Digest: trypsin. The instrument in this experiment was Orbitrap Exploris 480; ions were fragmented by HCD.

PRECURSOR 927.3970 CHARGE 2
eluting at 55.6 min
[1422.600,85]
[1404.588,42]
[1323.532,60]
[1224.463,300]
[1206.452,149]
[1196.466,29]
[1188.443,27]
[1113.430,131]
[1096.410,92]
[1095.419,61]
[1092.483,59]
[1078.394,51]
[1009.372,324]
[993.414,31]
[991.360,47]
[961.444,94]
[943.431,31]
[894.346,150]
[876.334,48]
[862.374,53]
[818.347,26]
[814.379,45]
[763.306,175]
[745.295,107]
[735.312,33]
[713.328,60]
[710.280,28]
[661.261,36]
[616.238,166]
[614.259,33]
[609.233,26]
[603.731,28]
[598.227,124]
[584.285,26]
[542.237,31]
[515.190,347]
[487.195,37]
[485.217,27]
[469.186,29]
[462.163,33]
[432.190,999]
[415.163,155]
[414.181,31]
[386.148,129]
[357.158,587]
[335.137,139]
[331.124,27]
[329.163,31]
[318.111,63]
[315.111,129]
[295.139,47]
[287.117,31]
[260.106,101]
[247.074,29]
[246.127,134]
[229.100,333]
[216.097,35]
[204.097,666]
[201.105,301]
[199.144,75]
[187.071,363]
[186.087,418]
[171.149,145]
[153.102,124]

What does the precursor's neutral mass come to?
The neutral mass is 1852.779 Da, from (m/z − 1.00728) × 2.

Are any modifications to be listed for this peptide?
Yes. Modification list: carbamidomethylation on C5.

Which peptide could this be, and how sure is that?
VVPGC[Carbamidomethyl]AETFMDSQPMQG [very high, 99%]

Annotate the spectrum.
171.149 is a(2), 186.087 is y(2)-H2O, 187.071 is y(2)-NH3, 199.144 is b(2), 204.097 is y(2), 315.111 is PGC[Carbamidomethyl] internal, 318.111 is y(3)-NH3, 331.124 is DSQ internal, 335.137 is y(3), 357.158 is QPM internal, 386.148 is PGC[Carbamidomethyl]A internal, 414.181 is y(4)-H2O, 415.163 is y(4)-NH3, 432.190 is y(4), 462.163 is C[Carbamidomethyl]AET internal, 485.217 is QPMQ internal, 515.190 is PGC[Carbamidomethyl]AE internal, 584.285 is b(6), 616.238 is PGC[Carbamidomethyl]AET internal, 713.328 is b(7), 814.379 is b(8), 943.431 is b(9)-H2O, 961.444 is b(9), 1092.483 is b(10), 1323.532 is y(12)-H2O, 1404.588 is b(13)-H2O, 1422.600 is b(13)

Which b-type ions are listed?
b2, b6, b7, b8, b9, b10 and b13.

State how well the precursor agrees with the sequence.
The calculated m/z comes out at 927.3970, for an error of 0.0 ppm.

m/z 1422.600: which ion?
m/z: 1422.600 | Ion: b(13) | Description: the first 13 residues (VVPGCAETFMDSQ), charge 1+